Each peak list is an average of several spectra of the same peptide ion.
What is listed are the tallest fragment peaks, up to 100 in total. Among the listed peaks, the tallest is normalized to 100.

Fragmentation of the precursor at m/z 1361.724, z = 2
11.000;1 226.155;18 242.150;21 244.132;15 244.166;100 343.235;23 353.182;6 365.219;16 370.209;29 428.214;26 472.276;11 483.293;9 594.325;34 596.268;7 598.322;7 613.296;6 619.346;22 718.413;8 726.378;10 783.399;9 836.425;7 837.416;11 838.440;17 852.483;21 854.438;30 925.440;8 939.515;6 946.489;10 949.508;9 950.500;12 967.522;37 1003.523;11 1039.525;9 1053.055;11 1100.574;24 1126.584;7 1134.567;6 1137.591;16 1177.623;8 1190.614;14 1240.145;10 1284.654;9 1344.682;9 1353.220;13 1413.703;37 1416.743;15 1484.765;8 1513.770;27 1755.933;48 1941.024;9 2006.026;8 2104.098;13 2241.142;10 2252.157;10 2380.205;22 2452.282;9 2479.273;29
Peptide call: LQQLGGGEAIPLEGREENIVFEVPK
Confidence: 99%
Alternative assignments: none
Molecular formula: C121H196N32O39
Backbone bonds with an ion: 13 of 24
From protein: 4-hydroxy-3-methylbut-2-enyl diphosphate reductase (ispH, P62623)
Location: 282-306
Stretches of unproven order: L1-Q2, G5-E8, P11-E13, G14-N18, P24-K25
Fragment ions: y2-18 = 226.155 | b2 = 242.150 | y2 = 244.166 | y3 = 343.235 | b3-17 = 353.182 | b3 = 370.209 | y4 = 472.276 | b4 = 483.293 | y5 = 619.346 | y6 = 718.413 | b8 = 783.399 | b9-18 = 836.425 | b9-17 = 837.416 | b9 = 854.438 | a10 = 939.515 | b18^2+ = 946.489 | b10-18 = 949.508 | b10-17 = 950.500 | b10 = 967.522 | b22^2+ = 1190.614 | b23^2+ = 1240.145 | p-17^2+ = 1353.220 | y12 = 1416.743 | y15 = 1755.933 | b20 = 2104.098 | b22 = 2380.205 | b23 = 2479.273

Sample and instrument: Taxon: Escherichia coli. Fragmentation used: HCD.